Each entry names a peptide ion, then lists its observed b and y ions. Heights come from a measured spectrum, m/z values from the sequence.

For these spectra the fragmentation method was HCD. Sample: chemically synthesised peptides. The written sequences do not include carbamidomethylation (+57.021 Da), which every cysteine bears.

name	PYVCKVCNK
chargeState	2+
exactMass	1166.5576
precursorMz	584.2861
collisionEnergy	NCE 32
m/z	RelativeIntensity	assignment
147.113	4155	y1
261.123	9730	b2
261.156	1046	y2
360.192	2081	b3
404.694	788	y6 2+
421.186	2143	y3
454.228	1920	y7 2+
520.255	2549	y4
535.760	4394	y8 2+
648.350	1647	y5
808.380	5864	y6
907.449	9999	y7
1070.512	3828	y8
//

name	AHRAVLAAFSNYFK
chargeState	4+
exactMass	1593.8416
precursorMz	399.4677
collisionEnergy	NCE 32
m/z	RelativeIntensity	assignment
147.113	6757	y1
268.159	3381	b5 2+
286.147	4553	y4 2+
294.181	5234	y2
324.701	8534	b6 2+
360.219	9999	b7 2+
395.738	7231	b8 2+
457.245	2868	y3
535.310	3938	b5
571.287	2219	y4
648.394	6196	b6
658.320	2040	y5
719.431	8495	b7
790.468	6464	b8
//

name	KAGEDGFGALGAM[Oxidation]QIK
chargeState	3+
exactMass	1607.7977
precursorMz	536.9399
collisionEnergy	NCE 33
m/z	RelativeIntensity	assignment
147.113	2627	y1
200.139	354	b2
257.161	178	b3
260.197	627	y2
303.668	408	y5 2+
332.178	677	y6 2+
381.674	601	b8 2+
386.203	417	b4
388.255	465	y3
388.720	2134	y7 2+
417.193	371	b9 2+
424.239	199	y8 2+
501.230	490	b5
502.246	402	b11 2+
526.284	179	y10 2+
535.291	1553	y4
558.252	1474	b6
606.328	1767	y5
611.282	213	b13 2+
663.349	9999	y6
705.320	743	b7
731.853	227	b15 2+
762.342	3342	b8
776.433	1809	y7
833.379	6367	b9
904.492	315	y9
946.463	423	b10
//

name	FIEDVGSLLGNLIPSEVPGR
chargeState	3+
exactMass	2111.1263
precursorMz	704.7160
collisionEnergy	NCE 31
m/z	RelativeIntensity	assignment
175.119	669	y1
261.160	884	b2
329.193	750	y3
371.198	2280	y7 2+
390.202	275	b3
427.740	89	y8 2+
428.262	761	y4
505.229	492	b4
557.304	710	y5
604.298	428	b5
644.336	1186	y6
741.389	9999	y7
854.473	448	y8
861.435	142	b8
974.519	163	b9
1145.584	245	b11
1258.668	370	b12
//

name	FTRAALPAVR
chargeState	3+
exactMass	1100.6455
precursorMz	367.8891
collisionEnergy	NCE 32
m/z	RelativeIntensity	assignment
175.119	5312	y1
203.116	135	b3 2+
221.642	4118	y4 2+
274.187	1471	y2
345.224	5351	y3
405.224	1211	b3
414.740	291	b8 2+
427.272	333	y8 2+
442.277	9999	y4
476.262	1463	b4
477.796	598	y9 2+
547.299	5141	b5
555.361	208	y5
660.383	1241	b6
//

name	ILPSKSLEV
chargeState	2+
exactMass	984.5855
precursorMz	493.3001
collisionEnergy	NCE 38
m/z	RelativeIntensity	assignment
118.086	5698	y1
227.175	5336	b2
247.129	1102	y2
270.181	373	b5 2+
360.213	266	y3
380.216	5956	y7 2+
447.245	295	y4
575.340	4465	y5
662.372	6957	y6
759.425	9999	y7
//

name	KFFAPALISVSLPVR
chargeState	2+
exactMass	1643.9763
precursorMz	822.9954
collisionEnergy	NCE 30
m/z	RelativeIntensity	assignment
175.119	457	y1
276.171	1055	b2
371.240	611	y3
423.239	900	b3
484.324	230	y4
494.276	3925	b4
571.356	556	y5
576.361	804	y11 2+
591.329	200	b5
611.880	224	y12 2+
662.366	243	b6
670.425	449	y6
757.457	1872	y7
758.948	92	y14 2+
775.450	515	b7
870.541	1617	y8
888.534	448	b8
975.566	114	b9
983.625	755	y9
1054.662	552	y10
1074.635	124	b10
1151.715	9999	y11
1161.667	71	b11
1222.752	2002	y12
1274.751	139	b12
1369.820	1916	y13
1516.889	393	y14
//

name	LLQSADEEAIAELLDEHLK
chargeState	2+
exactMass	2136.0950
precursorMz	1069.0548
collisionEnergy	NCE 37
m/z	RelativeIntensity	assignment
147.113	643	y1
227.175	6972	b2
260.197	2401	y2
355.234	3635	b3
397.256	9066	y3
442.266	962	b4
526.298	8271	y4
628.330	781	b6
641.325	5668	y5
754.409	4445	y6
867.493	5209	y7
886.415	589	b8
939.460	646	b17 2+
957.452	632	b9
996.536	3459	y8
1067.573	9999	y9
1180.657	4990	y10
1251.694	4873	y11
1380.737	1826	y12
1509.780	1888	y13
1624.807	2164	y14
1695.844	1088	y15
1782.876	1826	y16
//